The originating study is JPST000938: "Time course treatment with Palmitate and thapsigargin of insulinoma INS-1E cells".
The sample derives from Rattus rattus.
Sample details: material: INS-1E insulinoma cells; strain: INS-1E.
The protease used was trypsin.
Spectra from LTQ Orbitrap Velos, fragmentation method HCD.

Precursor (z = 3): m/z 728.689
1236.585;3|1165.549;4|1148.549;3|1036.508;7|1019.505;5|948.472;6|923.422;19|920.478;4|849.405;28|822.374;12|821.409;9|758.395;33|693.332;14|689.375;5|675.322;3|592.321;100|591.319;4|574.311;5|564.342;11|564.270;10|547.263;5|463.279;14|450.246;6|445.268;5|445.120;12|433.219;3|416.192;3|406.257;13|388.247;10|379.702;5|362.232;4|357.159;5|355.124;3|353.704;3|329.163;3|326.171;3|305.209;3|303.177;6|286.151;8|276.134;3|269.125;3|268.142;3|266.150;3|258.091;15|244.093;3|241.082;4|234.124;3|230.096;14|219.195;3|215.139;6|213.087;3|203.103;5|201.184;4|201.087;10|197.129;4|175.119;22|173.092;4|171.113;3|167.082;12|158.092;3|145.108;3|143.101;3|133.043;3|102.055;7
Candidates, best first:
* [iTRAQ8plex]-TGEPC[Carbamidomethyl]VAELTEENFQR	99%
Modified residues: an iTRAQ 8-plex tag on the N-terminus and carbamidomethylation on C5 | Calculated mass: 2183.0472 Da | Intensity explained: 72% | Backbone bonds with an ion: 14 of 15
Assigned peaks:
  175.119 y1
  303.177 y2
  450.246 y3
  693.332 y5
  822.374 y6
  923.422 y7
  1036.508 y8
  1165.549 y9
  1236.585 y10
  406.257 b1
  463.279 b2
  592.321 b3
  689.375 b4
  849.405 b5
  948.472 b6
  1019.505 b7
  1148.549 b8
  158.092 y1-NH3
  286.151 y2-NH3
  433.219 y3-NH3
  547.263 y4-NH3
  675.322 y5-H2O
  445.268 b2-H2O
  574.311 b3-H2O
  821.409 a5
  920.478 a6
  171.113 internal-VA
  173.092 internal-AE-CO
  197.129 internal-LT-H2O
  201.087 internal-AE
  215.139 internal-LT
  230.096 internal-PC[Carbamidomethyl]-CO
  244.093 internal-EN
  258.091 internal-PC[Carbamidomethyl]
  276.134 internal-FQ
  357.159 internal-PC[Carbamidomethyl]V
  102.055 imm. E
  133.043 imm. C(cam)
  305.209 intact tag